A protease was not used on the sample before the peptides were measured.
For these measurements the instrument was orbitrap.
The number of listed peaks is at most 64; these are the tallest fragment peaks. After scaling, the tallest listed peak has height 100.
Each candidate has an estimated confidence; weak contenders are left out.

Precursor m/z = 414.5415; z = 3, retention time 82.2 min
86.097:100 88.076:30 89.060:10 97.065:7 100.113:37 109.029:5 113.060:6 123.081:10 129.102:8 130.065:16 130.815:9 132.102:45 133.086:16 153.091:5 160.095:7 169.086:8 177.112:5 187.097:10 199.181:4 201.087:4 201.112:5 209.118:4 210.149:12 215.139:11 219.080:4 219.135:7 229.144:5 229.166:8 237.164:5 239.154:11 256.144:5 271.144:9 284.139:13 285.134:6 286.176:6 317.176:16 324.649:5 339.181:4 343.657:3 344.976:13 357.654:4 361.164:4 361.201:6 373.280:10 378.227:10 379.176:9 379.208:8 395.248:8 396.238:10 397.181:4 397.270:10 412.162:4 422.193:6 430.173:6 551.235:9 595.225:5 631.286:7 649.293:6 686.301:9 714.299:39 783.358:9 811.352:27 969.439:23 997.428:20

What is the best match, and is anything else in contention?
* FHHEYPWIL 0.99

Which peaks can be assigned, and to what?
86.097,Imm-L/I
132.102,y1
285.134,b2
357.654,b5(2+)
412.162,HEY-H2O internal
422.193,b3
430.173,HEY internal
551.235,b4
686.301,a5
714.299,b5
783.358,a6
811.352,b6
969.439,a7
997.428,b7

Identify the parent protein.
Coatomer subunit alpha (COPA, P53621), residues 101 to 109.

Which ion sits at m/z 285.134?
Peak m/z 285.134 -> b2: the first 2 residues (FH), charge 1+.